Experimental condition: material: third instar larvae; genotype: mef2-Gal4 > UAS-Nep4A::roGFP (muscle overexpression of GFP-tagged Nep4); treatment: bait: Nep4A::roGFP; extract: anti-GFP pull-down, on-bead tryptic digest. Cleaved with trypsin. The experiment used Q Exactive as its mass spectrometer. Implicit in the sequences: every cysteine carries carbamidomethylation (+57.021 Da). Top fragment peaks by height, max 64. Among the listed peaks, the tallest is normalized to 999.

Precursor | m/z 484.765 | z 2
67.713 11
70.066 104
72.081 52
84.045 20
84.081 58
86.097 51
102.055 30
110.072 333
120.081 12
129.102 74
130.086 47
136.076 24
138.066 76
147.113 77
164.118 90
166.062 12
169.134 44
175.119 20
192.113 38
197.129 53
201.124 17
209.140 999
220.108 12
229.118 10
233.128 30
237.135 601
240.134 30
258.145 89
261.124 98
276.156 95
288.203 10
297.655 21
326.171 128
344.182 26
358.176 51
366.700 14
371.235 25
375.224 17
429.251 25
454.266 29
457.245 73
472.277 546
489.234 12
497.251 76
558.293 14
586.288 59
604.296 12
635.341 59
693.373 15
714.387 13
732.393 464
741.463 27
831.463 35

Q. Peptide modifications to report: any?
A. No.

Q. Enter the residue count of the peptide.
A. 8 residues long.

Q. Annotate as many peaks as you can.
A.
- a2, 209.140
- b2, 237.135
- y4, 472.277
- y6, 732.393
- Imm-H, 110.072
- PVE internal, 326.171
- Imm-P, 70.066
- PY internal, 261.124
- y2, 276.156
- y2-H2O, 258.145
- y1, 147.113
- b4, 497.251
- y1-H2O, 129.102
- VPYP internal, 457.245
- y5, 635.341
- PYPVE internal, 586.288
- Imm-K-NH3, 84.081
- VP internal, 197.129
- Imm-V, 72.081
- PYP internal, 358.176
- y1-NH3, 130.086
- VP-CO internal, 169.134
- y7, 831.463
- Imm-E, 102.055
- PY-CO internal, 233.128
- y4-H2O, 454.266
- Imm-Y, 136.076
- b5^2, 297.655
- Imm-E-H2O, 84.045
- y3, 375.224
- VE-CO internal, 201.124
- b6, 693.373
- y6^2, 366.700
- y6-H2O, 714.387
- YPVE internal, 489.234
- VE internal, 229.118

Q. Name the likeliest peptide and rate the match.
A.
1) HVPYPVEK (prob. 0.99)

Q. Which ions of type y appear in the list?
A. y1, y2, y3, y4, y5, y6 and y7.

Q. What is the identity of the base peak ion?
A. m/z: 209.140 | Ion: a2 | Description: the first 2 residues (HV), charge 1+, minus CO